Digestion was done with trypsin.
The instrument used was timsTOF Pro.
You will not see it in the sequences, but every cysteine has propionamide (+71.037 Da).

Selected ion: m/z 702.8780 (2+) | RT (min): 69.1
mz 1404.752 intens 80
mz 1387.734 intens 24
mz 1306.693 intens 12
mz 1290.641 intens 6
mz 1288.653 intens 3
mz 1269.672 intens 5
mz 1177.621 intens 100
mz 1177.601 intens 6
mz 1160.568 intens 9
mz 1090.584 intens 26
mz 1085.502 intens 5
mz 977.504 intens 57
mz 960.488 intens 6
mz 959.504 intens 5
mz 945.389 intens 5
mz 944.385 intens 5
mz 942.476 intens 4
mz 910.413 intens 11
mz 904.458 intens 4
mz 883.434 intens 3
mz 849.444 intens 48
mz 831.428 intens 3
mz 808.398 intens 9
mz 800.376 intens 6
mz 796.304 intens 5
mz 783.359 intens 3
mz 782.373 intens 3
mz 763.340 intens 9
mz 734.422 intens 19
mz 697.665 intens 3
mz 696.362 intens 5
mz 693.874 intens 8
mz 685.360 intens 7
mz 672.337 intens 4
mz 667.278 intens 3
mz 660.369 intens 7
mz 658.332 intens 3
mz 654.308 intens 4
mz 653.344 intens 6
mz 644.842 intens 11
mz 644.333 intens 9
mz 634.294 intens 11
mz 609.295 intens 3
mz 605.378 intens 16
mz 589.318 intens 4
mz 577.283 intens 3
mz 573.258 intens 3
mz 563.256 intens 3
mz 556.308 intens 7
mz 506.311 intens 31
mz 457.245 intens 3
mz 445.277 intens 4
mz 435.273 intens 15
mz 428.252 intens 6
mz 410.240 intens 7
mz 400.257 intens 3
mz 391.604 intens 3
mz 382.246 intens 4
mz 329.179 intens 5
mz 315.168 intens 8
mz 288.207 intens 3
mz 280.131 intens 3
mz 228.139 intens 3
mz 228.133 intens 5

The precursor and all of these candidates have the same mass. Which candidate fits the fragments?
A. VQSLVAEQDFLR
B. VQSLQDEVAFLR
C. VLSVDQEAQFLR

B, i.e. VQSLQDEVAFLR.

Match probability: 0.99
Marked peaks:
y10	1177.621
precursor	1404.752
y8	977.504
y7	849.444
y4	506.311
y9	1090.584
y6	734.422
y5	605.378
y3	435.273
y11-17^2	644.842
y11-18^2	644.333
b3	315.168
precursor-18^2	693.874
b5	556.308
b4-18	410.240
b4	428.252
y11^2	653.344
y8-17	960.488
b7	800.376
b2	228.133
y8-18	959.504
y10^2	589.318
b6-17	654.308
a4	400.257
y11-17	1288.653
y2	288.207
y7-18	831.428
b7-18	782.373
b7-17	783.359
internal-QSLQ	457.245